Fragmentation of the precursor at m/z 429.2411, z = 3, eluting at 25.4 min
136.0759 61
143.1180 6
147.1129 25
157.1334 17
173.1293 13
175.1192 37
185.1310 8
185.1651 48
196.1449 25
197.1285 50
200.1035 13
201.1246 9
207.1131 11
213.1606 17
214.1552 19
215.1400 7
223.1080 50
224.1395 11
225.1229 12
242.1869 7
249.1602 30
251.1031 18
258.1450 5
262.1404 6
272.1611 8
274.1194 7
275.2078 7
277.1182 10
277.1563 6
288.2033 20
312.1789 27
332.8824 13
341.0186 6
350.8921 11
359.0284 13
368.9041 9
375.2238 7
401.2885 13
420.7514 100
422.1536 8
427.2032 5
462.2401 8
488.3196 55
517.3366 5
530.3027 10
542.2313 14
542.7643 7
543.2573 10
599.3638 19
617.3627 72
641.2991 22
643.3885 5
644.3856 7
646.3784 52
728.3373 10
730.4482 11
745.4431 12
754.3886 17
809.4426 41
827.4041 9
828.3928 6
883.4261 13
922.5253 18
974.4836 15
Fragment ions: 147.1129 y1 | 275.2078 y2 | 517.3366 y4 | 646.3784 y5 | 809.4426 y6 | 922.5253 y7 | 201.1246 b2 | 173.1293 a2 | 136.0759 Y immonium
First choice: ISYIYEELKK
Certainty: high
Other candidates: none found
Mods: none
Calculated monoisotopic mass: 1284.6966 Da
Error: +3.8 ppm
Share of listed intensity explained: 19%
Bonds covered: 7 of 9
Residues whose order the peaks leave open: I1-S2, E7-L8
Probably mixed in: QLESLIR, charge 2, m/z 429.76; its peaks: 175.1192 y1 | 288.2033 y2 | 401.2885 y3 | 488.3196 y4 | 617.3627 y5 | 730.4482 y6

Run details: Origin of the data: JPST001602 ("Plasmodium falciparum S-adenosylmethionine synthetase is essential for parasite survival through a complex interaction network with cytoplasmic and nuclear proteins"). Digestion protease: trypsin. Fragmentation method: HCD.